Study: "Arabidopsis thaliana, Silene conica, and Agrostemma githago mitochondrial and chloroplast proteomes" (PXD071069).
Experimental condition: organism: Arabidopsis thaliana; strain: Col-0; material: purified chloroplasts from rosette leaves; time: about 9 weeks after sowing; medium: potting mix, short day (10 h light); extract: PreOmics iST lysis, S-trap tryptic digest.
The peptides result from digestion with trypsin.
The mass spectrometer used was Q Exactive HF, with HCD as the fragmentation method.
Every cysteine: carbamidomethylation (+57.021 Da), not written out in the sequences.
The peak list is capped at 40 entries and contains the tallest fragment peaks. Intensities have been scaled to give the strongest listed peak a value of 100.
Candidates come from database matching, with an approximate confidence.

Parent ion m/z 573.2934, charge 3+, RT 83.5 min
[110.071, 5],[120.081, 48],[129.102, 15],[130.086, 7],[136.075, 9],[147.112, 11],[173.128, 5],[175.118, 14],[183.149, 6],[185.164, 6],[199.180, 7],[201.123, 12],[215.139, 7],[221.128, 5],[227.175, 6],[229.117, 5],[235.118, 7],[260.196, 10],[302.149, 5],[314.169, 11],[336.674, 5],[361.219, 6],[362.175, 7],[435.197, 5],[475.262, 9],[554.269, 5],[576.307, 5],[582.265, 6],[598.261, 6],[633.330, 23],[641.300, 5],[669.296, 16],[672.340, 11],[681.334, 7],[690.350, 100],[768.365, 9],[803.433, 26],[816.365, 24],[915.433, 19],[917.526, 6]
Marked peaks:
mz,ion
690.350,y7+
120.081,immonium F
803.433,y8+
816.365,b7+
633.330,y6+
915.433,b8+
669.296,b6+
175.118,y1+
672.340,y7-H2O+
475.262,y4+
235.118,int. PH
681.334,int. PHEAFV
598.261,b5+
582.265,int. PHEAF
361.219,y3+
576.307,y5+
435.197,int. PHEA
336.674,y7-H2O++
641.300,a6+
110.071,immonium H
Peptide candidates:
1. FSPHEAFVIGGTNSVR (prob. 99%)
PTMs: none
Elemental formula: C77H116N22O23
Precursor mass error: +0.0 ppm
Intensity explained: 69%